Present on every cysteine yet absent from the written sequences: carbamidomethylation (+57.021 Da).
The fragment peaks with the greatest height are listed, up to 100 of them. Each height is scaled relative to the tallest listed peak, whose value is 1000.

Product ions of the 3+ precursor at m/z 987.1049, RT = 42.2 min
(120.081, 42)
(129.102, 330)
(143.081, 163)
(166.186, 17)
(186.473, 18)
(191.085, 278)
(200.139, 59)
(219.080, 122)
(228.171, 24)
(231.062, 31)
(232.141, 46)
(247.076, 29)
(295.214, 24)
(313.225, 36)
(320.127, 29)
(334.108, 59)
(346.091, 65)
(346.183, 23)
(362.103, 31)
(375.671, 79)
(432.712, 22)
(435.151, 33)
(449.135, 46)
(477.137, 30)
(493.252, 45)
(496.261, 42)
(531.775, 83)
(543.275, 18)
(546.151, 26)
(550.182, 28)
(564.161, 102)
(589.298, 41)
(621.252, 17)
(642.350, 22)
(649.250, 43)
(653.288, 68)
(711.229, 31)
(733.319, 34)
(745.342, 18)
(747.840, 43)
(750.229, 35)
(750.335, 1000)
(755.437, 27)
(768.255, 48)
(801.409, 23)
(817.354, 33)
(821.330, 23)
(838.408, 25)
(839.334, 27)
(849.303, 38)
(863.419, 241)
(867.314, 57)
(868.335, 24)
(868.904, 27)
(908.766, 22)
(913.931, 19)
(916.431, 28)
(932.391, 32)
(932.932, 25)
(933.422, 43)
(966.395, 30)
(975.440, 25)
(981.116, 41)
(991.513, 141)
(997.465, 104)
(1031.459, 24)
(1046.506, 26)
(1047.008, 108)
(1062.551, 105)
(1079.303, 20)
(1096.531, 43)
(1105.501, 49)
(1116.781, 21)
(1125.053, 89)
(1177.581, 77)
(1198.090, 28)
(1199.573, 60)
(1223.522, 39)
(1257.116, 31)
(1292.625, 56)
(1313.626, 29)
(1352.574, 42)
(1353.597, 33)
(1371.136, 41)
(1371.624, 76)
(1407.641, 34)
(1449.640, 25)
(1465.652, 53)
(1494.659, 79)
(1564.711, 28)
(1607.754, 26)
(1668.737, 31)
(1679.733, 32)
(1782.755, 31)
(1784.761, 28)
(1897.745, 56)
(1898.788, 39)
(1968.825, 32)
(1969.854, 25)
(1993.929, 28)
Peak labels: y2 at 232.141 | y3 at 346.183 | y4 at 493.252 | y5 at 653.288 | y6 at 750.335 | y6²⁺ at 375.671 | y7 at 863.419 | y8 at 991.513 | y8²⁺ at 496.261 | y9 at 1062.551 | y9²⁺ at 531.775 | y10 at 1177.581 | y10²⁺ at 589.298 | y11 at 1292.625 | y12 at 1407.641 | y13 at 1494.659 | y13²⁺ at 747.840 | y14 at 1607.754 | y15²⁺ at 868.904 | y16²⁺ at 933.422 | y17 at 1993.929 | y17²⁺ at 997.465 | y18²⁺ at 1047.008 | y19²⁺ at 1096.531 | y20²⁺ at 1125.053 | y23²⁺ at 1313.626 | y24²⁺ at 1371.136 | b2 at 219.080 | b3 at 334.108 | b4 at 449.135 | b5 at 564.161 | b6 at 711.229 | b7 at 768.255 | b8 at 867.314 | b9 at 966.395 | b11 at 1223.522 | b12 at 1352.574 | b13 at 1465.652 | b13²⁺ at 733.319 | b16 at 1782.755 | b17 at 1897.745 | b18 at 1968.825 | b20²⁺ at 1105.501 | b5-H2O at 546.151 | b7-H2O at 750.229 | b8-H2O at 849.303 | a2 at 191.085 | precursor-H2O³⁺ at 981.116 | internal-AK at 200.139 | internal-VK at 228.171 | internal-DD at 231.062 | internal-MD at 247.076 | internal-AKL at 313.225 | internal-DFG at 320.127 | internal-DDD at 346.091 | internal-MDD at 362.103 | internal-DDFG at 435.151 | Imm-F at 120.081
Ranking: {"SMDDDFGVVKEEISDDN[+0.9840]AKLPCFNGR": 0.99}
Calculated mass: 2958.3012 Da | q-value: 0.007

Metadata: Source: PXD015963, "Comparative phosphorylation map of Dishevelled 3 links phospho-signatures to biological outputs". The sample was obtained from Homo sapiens. enzyme=trypsin. Fragment spectra were generated by HCD and measured on LTQ Orbitrap Elite.